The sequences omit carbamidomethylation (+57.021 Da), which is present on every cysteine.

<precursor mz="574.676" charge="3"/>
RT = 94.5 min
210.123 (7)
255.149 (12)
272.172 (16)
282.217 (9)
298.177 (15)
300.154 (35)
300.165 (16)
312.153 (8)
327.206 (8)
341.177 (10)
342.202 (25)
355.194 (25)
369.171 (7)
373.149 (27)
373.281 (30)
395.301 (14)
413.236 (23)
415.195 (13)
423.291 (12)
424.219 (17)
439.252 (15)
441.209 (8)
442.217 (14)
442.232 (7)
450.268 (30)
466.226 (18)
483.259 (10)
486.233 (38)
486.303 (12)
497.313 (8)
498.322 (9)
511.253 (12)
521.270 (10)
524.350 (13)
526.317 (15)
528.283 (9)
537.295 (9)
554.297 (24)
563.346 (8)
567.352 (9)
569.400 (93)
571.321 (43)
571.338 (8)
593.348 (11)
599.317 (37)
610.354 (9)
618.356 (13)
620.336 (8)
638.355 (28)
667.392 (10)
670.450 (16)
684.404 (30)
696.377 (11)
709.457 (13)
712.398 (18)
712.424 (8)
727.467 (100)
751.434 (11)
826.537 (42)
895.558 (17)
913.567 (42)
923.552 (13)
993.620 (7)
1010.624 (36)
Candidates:
  WLLDALPSVGTPVIIK: very strong
Formula: C83H136N18O21 | Monoisotopic mass: 1721.0127 Da | Cleavages seen: 10 of 15 | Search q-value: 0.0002 | Neutral mass: 1721.006 Da | Residues the ladder does not order: W1-L2, L3-D4, P12-V13, I14-K16
Explained peaks: 373.281 y3; 569.400 y5; 670.450 y6; 727.467 y7; 826.537 y8; 913.567 y9; 1010.624 y10; 300.165 b2; 528.283 b4; 599.317 b5; 712.398 b6; 709.457 y7-H2O; 895.558 y9-H2O; 272.172 a2; 571.321 a5; 684.404 a6; 298.177 int(LPS); 300.154 int(LDA); 342.202 int(LLD); 355.194 int(VGTP); 413.236 int(LLDA)

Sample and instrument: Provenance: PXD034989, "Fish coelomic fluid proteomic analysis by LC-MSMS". The proteins were cleaved with trypsin. The mass spectrometer used for acquisition was timsTOF Pro.